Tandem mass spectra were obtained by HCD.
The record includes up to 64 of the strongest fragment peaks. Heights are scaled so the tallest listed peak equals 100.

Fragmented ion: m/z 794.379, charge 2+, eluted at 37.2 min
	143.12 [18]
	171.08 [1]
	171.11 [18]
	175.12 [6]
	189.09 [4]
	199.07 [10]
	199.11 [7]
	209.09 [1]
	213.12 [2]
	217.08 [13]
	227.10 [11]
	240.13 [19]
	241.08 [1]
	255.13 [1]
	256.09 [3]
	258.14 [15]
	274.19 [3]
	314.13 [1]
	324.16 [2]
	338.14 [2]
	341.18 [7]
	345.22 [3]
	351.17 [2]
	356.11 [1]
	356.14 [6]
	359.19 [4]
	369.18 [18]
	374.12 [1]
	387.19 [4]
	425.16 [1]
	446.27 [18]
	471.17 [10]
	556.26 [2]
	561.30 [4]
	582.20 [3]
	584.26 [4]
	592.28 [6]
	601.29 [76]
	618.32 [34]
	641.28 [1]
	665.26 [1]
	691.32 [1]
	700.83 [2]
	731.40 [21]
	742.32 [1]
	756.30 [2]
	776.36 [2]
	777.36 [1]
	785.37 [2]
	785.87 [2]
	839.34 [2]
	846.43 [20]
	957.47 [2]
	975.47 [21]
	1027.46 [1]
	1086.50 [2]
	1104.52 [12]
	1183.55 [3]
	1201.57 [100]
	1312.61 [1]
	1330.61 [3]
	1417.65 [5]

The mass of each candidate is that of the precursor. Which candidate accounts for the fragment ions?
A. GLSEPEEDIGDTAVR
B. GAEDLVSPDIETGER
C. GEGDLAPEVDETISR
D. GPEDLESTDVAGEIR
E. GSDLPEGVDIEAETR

Choice A (GLSEPEEDIGDTAVR).

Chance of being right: 0.99
Interpreted peaks:
1201.57 → y11
601.29 → y11 2+
618.32 → y6
975.47 → y9
731.40 → y7
846.43 → y8
240.13 → b3-H2O
143.12 → a2
446.27 → y4
369.18 → b4-H2O
171.11 → b2
258.14 → b3
217.08 → internal-SE
1104.52 → y10
227.10 → internal-EP
199.07 → internal-SE-H2O
471.17 → internal-PEED
199.11 → internal-EP-CO
175.12 → y1
356.14 → internal-EPE
592.28 → y11-H2O 2+
1417.65 → y13
359.19 → a4
387.19 → b4
584.26 → internal-PEEDI
189.09 → internal-SE-CO
561.30 → y5
345.22 → y3
1330.61 → y12
1183.55 → y11-H2O
274.19 → y2
957.47 → y9-H2O
785.87 → precursor-NH3 2+
785.37 → precursor-H2O 2+
1086.50 → y10-H2O
839.34 → b8-H2O
338.14 → internal-EPE-H2O
374.12 → internal-EED
209.09 → internal-EP-H2O
314.13 → internal-SEP
1312.61 → y12-H2O
742.32 → b7
356.11 → internal-EED-H2O
1027.46 → b10
641.28 → internal-PEEDIG